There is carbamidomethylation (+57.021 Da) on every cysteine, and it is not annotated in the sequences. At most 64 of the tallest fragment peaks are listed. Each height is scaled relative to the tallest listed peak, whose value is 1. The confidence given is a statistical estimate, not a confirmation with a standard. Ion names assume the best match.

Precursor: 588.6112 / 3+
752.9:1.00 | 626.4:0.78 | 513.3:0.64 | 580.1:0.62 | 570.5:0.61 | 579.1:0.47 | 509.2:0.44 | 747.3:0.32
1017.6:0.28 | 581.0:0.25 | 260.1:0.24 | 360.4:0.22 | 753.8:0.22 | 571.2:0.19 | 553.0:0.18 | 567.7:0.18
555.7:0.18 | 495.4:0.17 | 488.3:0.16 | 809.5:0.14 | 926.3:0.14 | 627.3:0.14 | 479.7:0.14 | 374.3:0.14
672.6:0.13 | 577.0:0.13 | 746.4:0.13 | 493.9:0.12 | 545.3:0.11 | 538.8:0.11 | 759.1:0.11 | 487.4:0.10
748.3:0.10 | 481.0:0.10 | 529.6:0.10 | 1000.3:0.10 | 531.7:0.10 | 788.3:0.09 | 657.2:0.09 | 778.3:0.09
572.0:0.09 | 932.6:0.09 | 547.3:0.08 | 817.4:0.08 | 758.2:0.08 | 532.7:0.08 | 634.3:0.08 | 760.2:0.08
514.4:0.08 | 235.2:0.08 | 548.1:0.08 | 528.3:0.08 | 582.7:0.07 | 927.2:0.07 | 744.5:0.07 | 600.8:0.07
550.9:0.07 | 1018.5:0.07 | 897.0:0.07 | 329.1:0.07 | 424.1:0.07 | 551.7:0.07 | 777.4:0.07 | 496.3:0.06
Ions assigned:
- y2, 260.1
- b6(2+), 374.3
- b8(2+), 487.4
- b4-18, 495.4
- b4-18 M+1, 496.3
- y9(2+), 509.2
- b4, 513.3
- b4 M+1, 514.4
- b10(2+), 580.1
- parent-18(3+), 582.7
- y11(2+), 626.4
- b6, 747.3
- b6 M+1, 748.3
- b13(2+), 752.9
- b14(2+), 809.5
- y9, 1017.6
- y9 M+1, 1018.5
Peptide: RLNEPHPEGEDDDLK 90%
Formula: C73H114N22O29; Monoisotopic mass: 1762.8122 Da; Explained intensity: 46%; Observed mass: 1762.812 Da

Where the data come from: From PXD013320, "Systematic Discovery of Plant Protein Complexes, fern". Organism of origin: Ceratopteris richardii. Conditions of this sample: run type: fraction series; material: frond extract; extract: native extract, size exclusion chromatography. The protease used was trypsin. For these measurements the instrument was Orbitrap Fusion. Fragment masses are of low resolution, good to about 0.5 m/z.